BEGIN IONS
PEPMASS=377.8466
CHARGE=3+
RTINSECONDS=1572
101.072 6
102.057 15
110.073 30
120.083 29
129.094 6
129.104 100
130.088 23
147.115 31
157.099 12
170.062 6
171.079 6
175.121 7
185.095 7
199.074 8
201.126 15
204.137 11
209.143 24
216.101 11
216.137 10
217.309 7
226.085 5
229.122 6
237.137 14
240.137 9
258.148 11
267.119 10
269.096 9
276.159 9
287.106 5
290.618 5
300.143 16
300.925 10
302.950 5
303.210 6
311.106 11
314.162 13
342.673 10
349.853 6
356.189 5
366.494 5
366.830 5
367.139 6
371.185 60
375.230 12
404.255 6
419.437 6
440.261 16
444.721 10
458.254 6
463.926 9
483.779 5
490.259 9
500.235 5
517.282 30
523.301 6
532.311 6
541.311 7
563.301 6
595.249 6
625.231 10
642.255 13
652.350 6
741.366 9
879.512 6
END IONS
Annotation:
147.115: y1 +K
276.159: y2 +E
375.230: y3 +V
490.259: y4 +D
314.162: y5^2 +H
342.673: y6^2 +G
741.366: y7 +G
371.185: y7^2
444.721: y8^2 +F
129.104: y1-H2O
130.088: y1-NH3
258.148: y2-H2O
500.235: y9-H2O^2
226.085: b2-H2O
216.101: a2
367.139: GGHD internal
102.057: Imm-E
110.073: Imm-H
120.083: Imm-F
Top hit: NEFGGHDVEK
Estimated probability: 0.99
Elemental formula: C48H70N14O18
Calculated monoisotopic mass: 1130.4993 Da
Explained intensity: 50%
Backbone bonds with an ion: 8 of 9
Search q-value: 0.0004
Residues the ladder does not order: N1-E2

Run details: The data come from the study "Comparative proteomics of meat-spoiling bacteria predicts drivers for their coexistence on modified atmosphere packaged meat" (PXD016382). Sample details: material: bacterial cells; medium: meat simulation medium; time: exponential growth phase. The protease here was trypsin. These are HCD spectra acquired on Q Exactive HF-X.